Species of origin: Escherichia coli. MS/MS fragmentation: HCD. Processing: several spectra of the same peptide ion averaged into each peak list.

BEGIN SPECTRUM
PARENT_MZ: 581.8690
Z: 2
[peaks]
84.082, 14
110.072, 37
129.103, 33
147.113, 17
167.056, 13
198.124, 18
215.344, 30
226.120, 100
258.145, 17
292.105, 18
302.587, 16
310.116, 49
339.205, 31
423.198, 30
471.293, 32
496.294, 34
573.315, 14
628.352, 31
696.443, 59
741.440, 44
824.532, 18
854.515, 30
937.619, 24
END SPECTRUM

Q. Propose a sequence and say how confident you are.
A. PQLKPKPVQK
P(correct): 99%

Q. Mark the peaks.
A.
84.082,imm K-17
129.103,y1-18
147.113,y1
198.124,a2
226.120,b2
258.145,y2-17
339.205,b3
471.293,y4
696.443,y6
824.532,y7
937.619,y8

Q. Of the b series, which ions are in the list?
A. b2 and b3.

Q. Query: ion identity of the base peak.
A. m/z 226.120 is identified as b2, representing the first 2 residues (PQ), charge 1+.

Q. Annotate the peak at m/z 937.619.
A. The ion y8 accounts for m/z 937.619: the last 8 residues (LKPKPVQK), charge 1+.

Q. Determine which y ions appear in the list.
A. y1, y4, y6, y7 and y8.